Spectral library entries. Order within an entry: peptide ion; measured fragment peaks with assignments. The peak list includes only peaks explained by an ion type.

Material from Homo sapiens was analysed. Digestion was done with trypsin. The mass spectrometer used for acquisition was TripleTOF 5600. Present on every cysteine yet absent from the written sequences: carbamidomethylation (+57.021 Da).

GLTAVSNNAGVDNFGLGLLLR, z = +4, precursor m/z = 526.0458
86.095 150 immonium L/I
120.080 146 immonium F
143.114 292 a2
171.111 146 b2
254.153 110 b3-H2O
272.126 119 int(GVD)
288.201 183 y2
325.190 182 b4-H2O
401.290 188 y3
514.362 194 y4
571.393 999 y5
684.483 328 y6
741.485 202 y7
888.595 146 y8
1002.609 73 y9
1273.766 73 y12
Confidence in the match: very strong

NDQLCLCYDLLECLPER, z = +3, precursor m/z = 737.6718
401.205 535 y3
471.222 329 b4
654.343 617 y10(2+)
657.314 340 y5-NH3
674.347 333 y5
744.347 683 b6
803.356 497 y6
916.474 662 y7
1029.537 999 y8
Confidence in the match: very strong